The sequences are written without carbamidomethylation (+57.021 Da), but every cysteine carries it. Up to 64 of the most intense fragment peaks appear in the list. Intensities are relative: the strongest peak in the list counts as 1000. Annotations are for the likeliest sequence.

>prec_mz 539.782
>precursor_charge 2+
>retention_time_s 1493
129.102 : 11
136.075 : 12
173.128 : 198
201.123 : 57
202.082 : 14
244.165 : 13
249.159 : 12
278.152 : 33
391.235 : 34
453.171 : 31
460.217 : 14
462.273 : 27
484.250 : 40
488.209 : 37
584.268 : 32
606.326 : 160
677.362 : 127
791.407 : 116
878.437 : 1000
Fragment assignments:
mz,ion
278.152,y2
391.235,y3
462.273,y4
606.326,y6
677.362,y7
791.407,y8
878.437,y9
201.123,b2
129.102,y1-H2O
173.128,a2
202.082,int SN
Candidate: TVSNAGSAIMK
Match probability: 99%
Chemical formula: C44H79N13O16S; Bonds covered: 7 of 10; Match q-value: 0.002; Cleavage: one end was not made by the enzyme; Order taken from the database: T1-V2, G6-S7, M10-K11

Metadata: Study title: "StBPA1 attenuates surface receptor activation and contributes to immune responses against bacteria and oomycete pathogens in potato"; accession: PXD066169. Taxonomy: Solanum tuberosum. Experimental condition: material: recombinant protein (GST-StBPA) in vitro kinase reaction; treatment: MBP-StBAK1 kinase domain. Proteolytic enzyme: trypsin. Instrument for these spectra: Q Exactive.